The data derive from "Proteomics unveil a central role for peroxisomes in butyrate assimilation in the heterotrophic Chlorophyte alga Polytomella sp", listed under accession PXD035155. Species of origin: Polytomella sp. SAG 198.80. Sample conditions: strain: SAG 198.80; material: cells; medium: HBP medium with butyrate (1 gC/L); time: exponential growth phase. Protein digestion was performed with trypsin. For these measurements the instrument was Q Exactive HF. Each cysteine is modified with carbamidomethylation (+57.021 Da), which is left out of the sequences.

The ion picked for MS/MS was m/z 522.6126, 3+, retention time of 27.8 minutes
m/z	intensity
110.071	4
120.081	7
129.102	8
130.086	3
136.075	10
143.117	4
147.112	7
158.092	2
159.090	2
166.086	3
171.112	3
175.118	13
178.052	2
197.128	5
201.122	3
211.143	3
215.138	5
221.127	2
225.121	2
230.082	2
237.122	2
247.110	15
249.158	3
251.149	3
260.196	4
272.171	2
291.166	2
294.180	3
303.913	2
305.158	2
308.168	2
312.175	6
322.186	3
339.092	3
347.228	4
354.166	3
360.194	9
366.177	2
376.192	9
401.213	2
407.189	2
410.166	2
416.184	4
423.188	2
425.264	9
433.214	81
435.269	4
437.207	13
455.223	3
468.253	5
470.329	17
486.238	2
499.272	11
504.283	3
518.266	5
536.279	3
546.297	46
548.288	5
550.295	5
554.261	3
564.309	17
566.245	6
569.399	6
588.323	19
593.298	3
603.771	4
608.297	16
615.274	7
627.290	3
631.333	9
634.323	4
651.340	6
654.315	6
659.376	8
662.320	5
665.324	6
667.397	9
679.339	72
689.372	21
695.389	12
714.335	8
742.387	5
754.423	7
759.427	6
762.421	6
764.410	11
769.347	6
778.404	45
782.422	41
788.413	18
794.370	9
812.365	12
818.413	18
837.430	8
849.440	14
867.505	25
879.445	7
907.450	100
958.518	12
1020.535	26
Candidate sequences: {"LEDLHAVEIIGGGSR": "99%"}
Modifications: none; Share of listed intensity explained: 47%; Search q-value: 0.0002; Observed mass: 1564.816 Da
Explained peaks: 907.450 -> b8, 433.214 -> y5, 679.339 -> b6, 546.297 -> y6, 778.404 -> b7, 1020.535 -> b9, 788.413 -> y8, 608.297 -> b5, 175.118 -> y1, 958.518 -> y10, 376.192 -> y4, 659.376 -> y7, 651.340 -> a6, 215.138 -> a2, 110.071 -> immonium H, 416.184 -> y5-NH3, 143.117 -> internal-AV-CO, 171.112 -> internal-AV, 251.149 -> internal-LH, 308.168 -> internal-HAV, 158.092 -> y1-NH3, 366.177 -> internal-DLH, 225.121 -> b2-H2O
Apparently also in the isolation window: NENKEVAVDELFR [z=3] - 322.186 -> y2, 435.269 -> y3, 564.309 -> y4, 615.274 -> b5, 714.335 -> b6, 849.440 -> y7